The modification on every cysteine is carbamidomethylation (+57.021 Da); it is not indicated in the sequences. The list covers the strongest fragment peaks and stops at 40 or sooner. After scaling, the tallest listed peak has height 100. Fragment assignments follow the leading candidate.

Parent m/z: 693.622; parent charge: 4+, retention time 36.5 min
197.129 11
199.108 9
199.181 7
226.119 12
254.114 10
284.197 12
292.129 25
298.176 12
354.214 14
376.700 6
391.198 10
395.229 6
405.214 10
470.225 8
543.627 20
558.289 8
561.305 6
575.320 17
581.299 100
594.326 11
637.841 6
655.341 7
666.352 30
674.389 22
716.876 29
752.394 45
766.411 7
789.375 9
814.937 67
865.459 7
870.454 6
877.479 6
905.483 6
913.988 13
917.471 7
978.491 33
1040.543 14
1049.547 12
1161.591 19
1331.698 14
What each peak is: y15 2+ at 814.937; y7 at 752.394; y9 at 978.491; y12 2+ at 666.352; y13 2+ at 716.876; int(YQ) at 292.129; b6 at 674.389; y15 3+ at 543.627; b5 at 575.320; y20-H2O 2+ at 1040.543; int(PQK) at 354.214; y12 at 1331.698; y17 2+ at 913.988; b3 at 284.197; int(PQ) at 226.119; int(TPV) at 298.176; y20 2+ at 1049.547; int(VP) at 197.129; int(YQV) at 391.198; int(IYQ) at 405.214; int(PT) at 199.108; int(PSSPT) at 470.225; y5 at 558.289; y6 at 655.341; y16 2+ at 865.459; y14 2+ at 766.411; y7 2+ at 376.700; int(PTPV) at 395.229
Potential peptides:
1. VAIYQVPSSPTPVTPQKPEPPPQGEK (confidence 0.99)
Modified residues: none
Chemical formula: C126H199N31O39
Protein: Killer protein of pyocin s3 (GPY51_16160, A0A6L9JUP4)
Position in protein: 161-186
Precursor neutral mass: 2770.459 Da
Residues the ladder does not order: V1-I3, Y4-Q5, P7-S9, P15-K17, P18-E19, P22-K26

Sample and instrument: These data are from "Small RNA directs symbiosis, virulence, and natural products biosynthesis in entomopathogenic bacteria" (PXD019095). The sample comes from Photorhabdus laumondii. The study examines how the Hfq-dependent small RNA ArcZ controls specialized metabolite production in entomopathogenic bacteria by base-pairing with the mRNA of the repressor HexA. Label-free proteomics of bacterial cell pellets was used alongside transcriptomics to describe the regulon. Cell pellets lysed in deoxycholate buffer, reduced with TCEP, alkylated with chloroacetamide, trypsin digested, desalted on C18 spin columns; nanoLC C18 30 min gradient on Q Exactive Plus, label-free quantification. The protein sample was treated with trypsin for digestion.